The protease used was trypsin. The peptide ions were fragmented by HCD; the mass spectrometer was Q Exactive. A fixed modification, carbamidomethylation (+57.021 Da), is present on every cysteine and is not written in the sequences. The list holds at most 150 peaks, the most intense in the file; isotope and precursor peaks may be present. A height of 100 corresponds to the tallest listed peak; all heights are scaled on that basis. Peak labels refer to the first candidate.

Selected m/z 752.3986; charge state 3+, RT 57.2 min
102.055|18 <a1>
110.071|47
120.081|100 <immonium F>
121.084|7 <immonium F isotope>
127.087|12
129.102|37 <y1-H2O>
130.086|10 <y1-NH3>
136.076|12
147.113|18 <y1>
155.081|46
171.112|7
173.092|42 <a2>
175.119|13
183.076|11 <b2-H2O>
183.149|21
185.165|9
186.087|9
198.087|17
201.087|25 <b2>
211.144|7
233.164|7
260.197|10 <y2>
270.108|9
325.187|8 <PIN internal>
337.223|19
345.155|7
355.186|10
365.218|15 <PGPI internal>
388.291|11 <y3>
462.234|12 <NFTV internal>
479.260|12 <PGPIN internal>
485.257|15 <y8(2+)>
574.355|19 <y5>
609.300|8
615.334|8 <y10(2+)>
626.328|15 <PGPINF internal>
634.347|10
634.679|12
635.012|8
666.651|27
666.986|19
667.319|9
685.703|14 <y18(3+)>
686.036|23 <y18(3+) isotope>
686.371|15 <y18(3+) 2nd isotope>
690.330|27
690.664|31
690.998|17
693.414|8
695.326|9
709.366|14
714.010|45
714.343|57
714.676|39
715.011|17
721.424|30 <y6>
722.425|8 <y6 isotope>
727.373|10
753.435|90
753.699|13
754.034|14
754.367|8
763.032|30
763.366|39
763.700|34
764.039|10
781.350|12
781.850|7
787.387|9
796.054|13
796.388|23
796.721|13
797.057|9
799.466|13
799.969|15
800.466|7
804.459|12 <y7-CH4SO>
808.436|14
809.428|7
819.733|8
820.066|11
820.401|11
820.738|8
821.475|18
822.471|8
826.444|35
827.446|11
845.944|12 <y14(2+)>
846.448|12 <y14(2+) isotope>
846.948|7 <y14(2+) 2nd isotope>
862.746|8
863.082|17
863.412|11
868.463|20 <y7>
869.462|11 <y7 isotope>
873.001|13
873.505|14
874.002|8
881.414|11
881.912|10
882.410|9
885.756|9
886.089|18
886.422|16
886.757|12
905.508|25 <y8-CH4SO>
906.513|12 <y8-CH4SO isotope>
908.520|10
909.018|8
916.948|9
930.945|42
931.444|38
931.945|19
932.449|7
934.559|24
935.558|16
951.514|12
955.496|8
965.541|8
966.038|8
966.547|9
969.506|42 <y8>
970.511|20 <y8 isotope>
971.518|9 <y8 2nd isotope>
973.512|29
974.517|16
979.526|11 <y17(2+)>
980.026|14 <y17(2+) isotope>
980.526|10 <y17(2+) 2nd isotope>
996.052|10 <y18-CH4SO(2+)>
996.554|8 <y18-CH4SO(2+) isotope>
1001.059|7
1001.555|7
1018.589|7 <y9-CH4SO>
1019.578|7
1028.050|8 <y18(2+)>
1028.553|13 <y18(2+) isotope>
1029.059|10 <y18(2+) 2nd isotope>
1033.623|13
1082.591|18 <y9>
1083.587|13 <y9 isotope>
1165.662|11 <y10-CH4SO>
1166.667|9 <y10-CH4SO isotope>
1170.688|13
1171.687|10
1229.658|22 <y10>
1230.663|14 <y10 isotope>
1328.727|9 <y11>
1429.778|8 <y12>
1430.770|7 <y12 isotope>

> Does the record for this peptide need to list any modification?
Yes (oxidation on M14).

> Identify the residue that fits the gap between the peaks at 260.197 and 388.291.
The spacing of 128.094 matches lysine (K), whose residue mass is 128.095.

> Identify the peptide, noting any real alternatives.
EAPGPINFTVFLTM[+15.9949]FGEKLK (prob. 99%)